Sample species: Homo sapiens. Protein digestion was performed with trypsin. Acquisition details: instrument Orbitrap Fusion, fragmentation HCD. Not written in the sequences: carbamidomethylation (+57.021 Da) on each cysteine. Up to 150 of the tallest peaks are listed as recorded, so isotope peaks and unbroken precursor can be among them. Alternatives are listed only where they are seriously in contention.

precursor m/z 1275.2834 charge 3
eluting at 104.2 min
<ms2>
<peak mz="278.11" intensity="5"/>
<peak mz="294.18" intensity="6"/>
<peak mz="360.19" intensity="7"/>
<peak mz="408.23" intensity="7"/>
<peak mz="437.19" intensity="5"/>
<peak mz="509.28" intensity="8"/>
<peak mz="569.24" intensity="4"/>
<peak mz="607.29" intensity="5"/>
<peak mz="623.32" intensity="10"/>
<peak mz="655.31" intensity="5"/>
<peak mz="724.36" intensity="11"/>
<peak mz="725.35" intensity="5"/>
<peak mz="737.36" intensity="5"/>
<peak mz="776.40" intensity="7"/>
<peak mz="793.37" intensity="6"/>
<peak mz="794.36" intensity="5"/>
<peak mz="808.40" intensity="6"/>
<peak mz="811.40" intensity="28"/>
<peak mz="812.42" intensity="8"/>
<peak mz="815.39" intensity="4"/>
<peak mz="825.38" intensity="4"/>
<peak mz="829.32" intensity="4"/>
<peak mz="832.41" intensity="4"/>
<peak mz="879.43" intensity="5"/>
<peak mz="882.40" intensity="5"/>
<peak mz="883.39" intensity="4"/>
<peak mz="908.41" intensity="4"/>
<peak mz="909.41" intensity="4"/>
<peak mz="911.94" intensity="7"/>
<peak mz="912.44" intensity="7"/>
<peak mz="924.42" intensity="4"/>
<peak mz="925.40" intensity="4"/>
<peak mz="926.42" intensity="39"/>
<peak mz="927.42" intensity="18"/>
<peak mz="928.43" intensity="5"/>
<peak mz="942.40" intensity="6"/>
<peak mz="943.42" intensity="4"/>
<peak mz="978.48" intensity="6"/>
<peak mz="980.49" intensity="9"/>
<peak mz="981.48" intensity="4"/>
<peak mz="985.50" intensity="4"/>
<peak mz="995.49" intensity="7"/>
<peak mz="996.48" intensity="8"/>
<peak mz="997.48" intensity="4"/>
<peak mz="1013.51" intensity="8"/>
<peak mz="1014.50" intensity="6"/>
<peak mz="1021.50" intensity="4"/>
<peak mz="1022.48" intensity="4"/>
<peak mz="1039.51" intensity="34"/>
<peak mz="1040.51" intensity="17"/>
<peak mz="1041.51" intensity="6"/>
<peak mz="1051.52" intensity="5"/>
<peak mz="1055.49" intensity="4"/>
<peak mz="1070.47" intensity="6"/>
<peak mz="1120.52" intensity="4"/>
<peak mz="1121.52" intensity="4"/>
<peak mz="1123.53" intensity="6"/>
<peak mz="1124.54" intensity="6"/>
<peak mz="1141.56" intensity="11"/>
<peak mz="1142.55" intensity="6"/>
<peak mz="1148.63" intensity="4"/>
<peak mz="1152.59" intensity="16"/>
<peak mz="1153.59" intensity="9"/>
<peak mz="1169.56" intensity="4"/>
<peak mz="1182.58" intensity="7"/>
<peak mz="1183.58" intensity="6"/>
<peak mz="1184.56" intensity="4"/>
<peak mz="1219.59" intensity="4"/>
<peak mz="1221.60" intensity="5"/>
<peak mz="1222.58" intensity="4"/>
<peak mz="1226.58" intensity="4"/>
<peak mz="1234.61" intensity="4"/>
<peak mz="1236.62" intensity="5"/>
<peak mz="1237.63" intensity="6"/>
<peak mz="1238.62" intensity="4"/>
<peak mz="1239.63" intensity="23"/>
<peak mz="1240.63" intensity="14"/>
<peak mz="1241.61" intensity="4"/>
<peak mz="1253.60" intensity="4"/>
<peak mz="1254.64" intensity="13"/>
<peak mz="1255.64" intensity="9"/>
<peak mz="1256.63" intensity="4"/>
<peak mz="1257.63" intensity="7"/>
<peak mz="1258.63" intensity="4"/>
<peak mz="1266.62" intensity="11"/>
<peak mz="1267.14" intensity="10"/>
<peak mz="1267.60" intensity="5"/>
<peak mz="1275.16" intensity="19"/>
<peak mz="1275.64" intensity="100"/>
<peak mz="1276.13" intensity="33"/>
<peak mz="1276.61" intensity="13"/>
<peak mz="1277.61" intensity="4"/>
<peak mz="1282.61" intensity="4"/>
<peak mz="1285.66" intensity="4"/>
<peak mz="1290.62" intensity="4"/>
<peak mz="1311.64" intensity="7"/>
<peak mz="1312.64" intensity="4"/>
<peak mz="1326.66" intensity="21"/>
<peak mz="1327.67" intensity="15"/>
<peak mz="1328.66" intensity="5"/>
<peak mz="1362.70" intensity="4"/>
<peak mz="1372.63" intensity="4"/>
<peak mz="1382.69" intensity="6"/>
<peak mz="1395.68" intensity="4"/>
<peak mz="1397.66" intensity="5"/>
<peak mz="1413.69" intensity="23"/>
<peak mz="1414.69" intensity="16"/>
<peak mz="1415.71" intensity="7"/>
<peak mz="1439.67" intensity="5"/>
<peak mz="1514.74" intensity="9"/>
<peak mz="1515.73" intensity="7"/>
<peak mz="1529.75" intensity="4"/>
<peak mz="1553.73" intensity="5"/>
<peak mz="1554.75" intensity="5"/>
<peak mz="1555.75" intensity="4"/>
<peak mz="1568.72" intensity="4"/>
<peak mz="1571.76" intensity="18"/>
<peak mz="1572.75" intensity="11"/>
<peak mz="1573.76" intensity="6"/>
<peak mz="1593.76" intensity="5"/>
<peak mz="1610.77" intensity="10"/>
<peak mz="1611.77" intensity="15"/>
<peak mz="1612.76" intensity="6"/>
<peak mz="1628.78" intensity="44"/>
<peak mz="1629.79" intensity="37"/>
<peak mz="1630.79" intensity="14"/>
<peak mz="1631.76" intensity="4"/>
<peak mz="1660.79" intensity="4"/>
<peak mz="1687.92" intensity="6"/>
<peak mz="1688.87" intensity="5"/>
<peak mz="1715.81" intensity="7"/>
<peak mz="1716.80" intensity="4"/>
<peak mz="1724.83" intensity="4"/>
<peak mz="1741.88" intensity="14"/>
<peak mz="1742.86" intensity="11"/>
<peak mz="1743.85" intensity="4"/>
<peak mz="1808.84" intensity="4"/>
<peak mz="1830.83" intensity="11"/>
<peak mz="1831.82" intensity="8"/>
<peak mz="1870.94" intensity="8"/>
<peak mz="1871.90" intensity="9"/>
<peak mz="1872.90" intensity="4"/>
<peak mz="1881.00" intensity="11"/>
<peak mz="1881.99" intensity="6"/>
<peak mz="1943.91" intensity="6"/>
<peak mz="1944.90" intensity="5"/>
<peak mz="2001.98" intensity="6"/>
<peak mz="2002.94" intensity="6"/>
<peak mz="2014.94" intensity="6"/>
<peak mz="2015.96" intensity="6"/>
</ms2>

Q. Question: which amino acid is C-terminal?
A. K, lysine.

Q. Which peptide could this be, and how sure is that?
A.
- YTIYNSTGIQIGAYNYMEIGGTSSSLLDSTNTNFK (confidence 0.99)

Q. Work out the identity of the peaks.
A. 294.18 is y2+ | 408.23 is y3+ | 509.28 is y4+ | 623.32 is y5+ | 724.36 is y6+ | 811.40 is y7+ | 926.42 is y8+ | 1039.51 is y9+ | 1152.59 is y10+ | 1239.63 is y11+ | 1326.66 is y12+ | 1413.69 is y13+ | 1514.74 is y14+ | 1571.76 is y15+ | 1628.78 is y16+ | 1741.88 is y17+ | 2001.98 is y19+ | 655.31 is b5+ | 1013.51 is b9+ | 1141.56 is b10+ | 1254.64 is b11+ | 1382.69 is b13+ | 908.41 is y8-H2O+ | 1021.50 is y9-H2O+ | 1022.48 is y9-NH3+ | 1221.60 is y11-H2O+ | 1395.68 is y13-H2O+ | 1553.73 is y15-H2O+ | 1610.77 is y16-H2O+ | 1611.77 is y16-NH3+ | 1724.83 is y17-NH3+ | 1397.66 is y26-NH3++ | 360.19 is b3-H2O+ | 825.38 is b7-H2O+ | 882.40 is b8-H2O+ | 883.39 is b8-NH3+ | 995.49 is b9-H2O+ | 996.48 is b9-NH3+ | 1124.54 is b10-NH3+ | 1236.62 is b11-H2O+ | 1237.63 is b11-NH3+ | 278.11 is int YN | 909.41 is y8-H2O+ isotope | 927.42 is y8+ isotope | 928.43 is y8+ 2nd isotope | 997.48 is b9-NH3+ isotope | 1014.50 is b9+ isotope | 1040.51 is y9+ isotope | 1041.51 is y9+ 2nd isotope | 1240.63 is y11+ isotope | 1255.64 is b11+ isotope | 1327.67 is y12+ isotope | 1328.66 is y12+ 2nd isotope | 1414.69 is y13+ isotope | 1515.73 is y14+ isotope | 1554.75 is y15-H2O+ isotope | 1555.75 is y15-H2O+ 2nd isotope | 1612.76 is y16-NH3+ isotope | 1629.79 is y16+ isotope | 1630.79 is y16+ 2nd isotope

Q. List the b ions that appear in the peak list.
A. b5, b9, b10, b11 and b13.